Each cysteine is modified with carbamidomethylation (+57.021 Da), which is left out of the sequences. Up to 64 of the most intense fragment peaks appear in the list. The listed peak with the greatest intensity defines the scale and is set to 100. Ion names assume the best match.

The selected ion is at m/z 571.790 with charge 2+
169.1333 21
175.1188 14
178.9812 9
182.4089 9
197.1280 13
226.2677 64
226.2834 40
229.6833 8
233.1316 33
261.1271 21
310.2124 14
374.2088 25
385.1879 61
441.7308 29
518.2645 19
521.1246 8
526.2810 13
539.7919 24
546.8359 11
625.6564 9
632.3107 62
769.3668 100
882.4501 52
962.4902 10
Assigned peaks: 175.12 [y(1)], 518.26 [y(4)], 632.31 [y(5)], 769.37 [y(6)], 385.19 [y(6)^2+], 882.45 [y(7)], 441.73 [y(7)^2+], 261.13 [b(2)], 374.21 [b(3)], 197.13 [b(2)-CH4SO], 310.21 [b(3)-CH4SO], 233.13 [a(2)], 539.79 [parent-CH4SO^2+]
Match: M(ox)LIHNQTNR (0.99)
Molecular formula: C46H79N17O15S
Share of listed intensity explained: 70%
Cleavages seen: 5 of 8
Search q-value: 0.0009
Source protein: DNA-directed RNA polymerase subunit (rpoC1, A0A218N8D6)
Position in protein: 856-864
Protein's organism: Chlamydomonas reinhardtii
Neutral mass: 1141.565 Da

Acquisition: Species in the dataset: Synechocystis sp. PCC 6803 and Chlamydomonas reinhardtii. Recorded for this sample: extract: co-immunoprecipitation eluate, in-gel trypsin digest. The peptides result from digestion with trypsin. Precursors were fragmented using HCD.